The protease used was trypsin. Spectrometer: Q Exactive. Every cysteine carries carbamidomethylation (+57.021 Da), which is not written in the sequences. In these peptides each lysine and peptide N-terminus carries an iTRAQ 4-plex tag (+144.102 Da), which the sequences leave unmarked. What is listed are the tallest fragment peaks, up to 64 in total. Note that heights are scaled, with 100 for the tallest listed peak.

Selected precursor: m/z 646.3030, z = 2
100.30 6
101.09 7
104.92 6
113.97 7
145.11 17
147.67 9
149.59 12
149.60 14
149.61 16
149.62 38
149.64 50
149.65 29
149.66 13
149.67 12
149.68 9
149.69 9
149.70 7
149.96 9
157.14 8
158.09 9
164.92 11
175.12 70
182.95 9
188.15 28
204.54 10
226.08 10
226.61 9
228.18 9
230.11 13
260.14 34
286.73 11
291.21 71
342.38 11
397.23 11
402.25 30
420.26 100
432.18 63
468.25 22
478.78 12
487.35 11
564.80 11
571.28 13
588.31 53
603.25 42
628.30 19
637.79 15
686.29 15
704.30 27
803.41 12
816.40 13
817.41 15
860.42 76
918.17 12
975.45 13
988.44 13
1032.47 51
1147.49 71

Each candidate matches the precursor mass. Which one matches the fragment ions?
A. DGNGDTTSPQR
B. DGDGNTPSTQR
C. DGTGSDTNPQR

B fits best.

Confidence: 99%
Matched peaks:
| m/z | ion |
|---|---|
| 145.11 | tag ion |
| 158.09 | y1-NH3 |
| 175.12 | y1 |
| 260.14 | b1 |
| 432.18 | b3 |
| 571.28 | y5-NH3 |
| 588.31 | y5 |
| 603.25 | b5 |
| 637.79 | precursor-NH3 2+ |
| 686.29 | b6-H2O |
| 704.30 | b6 |
| 803.41 | y7 |
| 860.42 | y8 |
| 975.45 | y9 |
| 1032.47 | y10 |